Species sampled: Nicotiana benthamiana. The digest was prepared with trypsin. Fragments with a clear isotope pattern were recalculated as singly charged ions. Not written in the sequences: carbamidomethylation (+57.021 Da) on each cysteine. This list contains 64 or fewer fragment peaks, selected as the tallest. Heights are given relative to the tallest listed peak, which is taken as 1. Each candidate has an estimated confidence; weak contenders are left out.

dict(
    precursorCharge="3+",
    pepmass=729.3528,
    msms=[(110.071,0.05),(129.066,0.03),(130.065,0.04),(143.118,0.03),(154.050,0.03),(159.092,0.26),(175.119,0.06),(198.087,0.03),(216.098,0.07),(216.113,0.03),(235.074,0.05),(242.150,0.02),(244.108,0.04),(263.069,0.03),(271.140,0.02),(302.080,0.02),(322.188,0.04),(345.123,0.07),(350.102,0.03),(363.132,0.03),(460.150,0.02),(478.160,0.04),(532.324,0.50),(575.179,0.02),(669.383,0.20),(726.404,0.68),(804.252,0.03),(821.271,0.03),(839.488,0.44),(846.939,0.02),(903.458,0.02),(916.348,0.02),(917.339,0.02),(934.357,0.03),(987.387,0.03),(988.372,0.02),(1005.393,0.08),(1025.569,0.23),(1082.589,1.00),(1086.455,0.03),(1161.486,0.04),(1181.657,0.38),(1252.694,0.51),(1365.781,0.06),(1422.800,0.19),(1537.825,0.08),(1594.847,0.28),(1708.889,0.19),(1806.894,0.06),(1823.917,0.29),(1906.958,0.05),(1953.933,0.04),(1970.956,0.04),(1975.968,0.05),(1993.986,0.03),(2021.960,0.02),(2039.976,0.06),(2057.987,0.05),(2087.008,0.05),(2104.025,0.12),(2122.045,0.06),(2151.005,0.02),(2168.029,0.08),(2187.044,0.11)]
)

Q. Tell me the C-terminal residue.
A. R (arginine).

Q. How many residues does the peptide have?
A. 21 residues long.

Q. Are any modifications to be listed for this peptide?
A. Yes. Modification entry: oxidation on M4.

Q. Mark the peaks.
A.
imm(H): 110.071
b2: 129.066
imm(W): 159.092
y1: 175.119
b3-H2O: 198.087
b3: 216.098
internal-GW-CO: 216.113
internal-SM(+15.99): 235.074
internal-GIA: 242.150
internal-GW: 244.108
internal-M(+15.99)D: 263.069
y2: 322.188
b4-H2O: 345.123
internal-SM(+15.99)D: 350.102
b4: 363.132
b5-H2O: 460.150
b5: 478.160
y4: 532.324
b6-NH3: 575.179
y5: 669.383
y6: 726.404
b9-NH3: 804.252
b9: 821.271
y7: 839.488
y17-H2O^2: 903.458
b10-H2O: 916.348
b10-NH3: 917.339
b10: 934.357
b11-H2O: 987.387
b11-NH3: 988.372
b11: 1005.393
y8: 1025.569
y9: 1082.589
b12-H2O: 1086.455
b13: 1161.486
y10: 1181.657
y11: 1252.694
y12: 1365.781
y13: 1422.800
y14: 1537.825
y15: 1594.847
y16: 1708.889
y17-NH3: 1806.894
y17: 1823.917
y18-CH4SO: 1906.958
y18-NH3: 1953.933
y18: 1970.956
y19-CH4SO: 1993.986
y19-H2O: 2039.976
y19: 2057.987

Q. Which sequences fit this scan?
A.
- AGSM(+15.99)DNGDGIAVGWLGHPIFR (prob. 99%)

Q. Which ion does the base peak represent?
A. The peak at m/z 1082.589 is assigned to y9, which represents the last 9 residues (GWLGHPIFR), charge 1+.

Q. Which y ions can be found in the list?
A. y1, y2, y4, y5, y6, y7, y8, y9, y10, y11, y12, y13, y14, y15, y16, y17, y18 and y19.

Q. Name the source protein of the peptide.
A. Photosystem II CP47 reaction center protein (psbB, Q3C1K3, Nicotiana sylvestris), residues 327 to 347.

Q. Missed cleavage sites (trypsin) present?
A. No missed sites.